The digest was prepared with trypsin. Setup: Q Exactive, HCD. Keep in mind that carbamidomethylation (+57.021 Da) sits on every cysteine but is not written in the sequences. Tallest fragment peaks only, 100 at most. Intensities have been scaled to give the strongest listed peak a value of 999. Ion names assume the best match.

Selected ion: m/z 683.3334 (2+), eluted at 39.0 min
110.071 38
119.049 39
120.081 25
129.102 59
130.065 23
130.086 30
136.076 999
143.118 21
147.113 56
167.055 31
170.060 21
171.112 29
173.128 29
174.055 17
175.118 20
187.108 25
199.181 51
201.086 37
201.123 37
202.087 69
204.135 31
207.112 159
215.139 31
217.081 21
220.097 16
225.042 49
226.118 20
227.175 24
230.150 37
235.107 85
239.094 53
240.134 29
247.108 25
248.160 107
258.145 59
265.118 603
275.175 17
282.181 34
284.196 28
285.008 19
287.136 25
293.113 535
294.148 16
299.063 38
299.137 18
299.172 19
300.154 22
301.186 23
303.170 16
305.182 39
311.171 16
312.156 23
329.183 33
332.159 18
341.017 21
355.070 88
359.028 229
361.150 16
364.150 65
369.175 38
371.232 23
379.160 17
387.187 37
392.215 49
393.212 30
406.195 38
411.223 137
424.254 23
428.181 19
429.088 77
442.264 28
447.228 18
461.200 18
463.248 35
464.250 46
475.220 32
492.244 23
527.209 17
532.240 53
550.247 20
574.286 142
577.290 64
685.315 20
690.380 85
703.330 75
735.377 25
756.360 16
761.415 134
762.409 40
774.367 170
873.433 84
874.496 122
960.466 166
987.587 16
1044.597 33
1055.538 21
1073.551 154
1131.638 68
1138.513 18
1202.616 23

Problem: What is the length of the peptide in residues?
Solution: Residue count: 11.

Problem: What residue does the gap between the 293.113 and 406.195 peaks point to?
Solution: The spacing comes out at 113.082. That corresponds to leucine or isoleucine (L/I), residue mass 113.084.

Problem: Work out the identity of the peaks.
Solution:
129.102 y1-H2O
130.086 y1-NH3
136.076 Imm-Y
143.118 int. VA-CO
147.113 y1
171.112 int. VA
173.128 int. LS-CO
187.108 int. SV
201.086 int. AE
201.123 int. LS
230.150 y2-H2O
240.134 int. SVA-H2O
248.160 y2
258.145 int. SVA
265.118 a2
293.113 b2
300.154 int. VAE
364.150 int. AEY
371.232 int. LSVA
387.187 int. SVAE
393.212 y3-H2O
406.195 b3
411.223 y3
428.181 int. YYT
475.220 b4-H2O
574.286 y4
685.315 y5-H2O
703.330 y5
756.360 y6-H2O
774.367 y6
873.433 y7
960.466 y8
1055.538 y9-H2O
1073.551 y9

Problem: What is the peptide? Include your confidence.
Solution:
  YELSVAEYYTK - 99%

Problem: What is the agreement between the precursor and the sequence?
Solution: m/z (calc) = 683.3323; error = +1.6 ppm.

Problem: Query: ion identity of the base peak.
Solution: Identity of m/z 136.076: Imm-Y - the immonium ion of tyrosine.

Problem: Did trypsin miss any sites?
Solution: No missed sites.

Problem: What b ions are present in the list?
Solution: b2 and b3.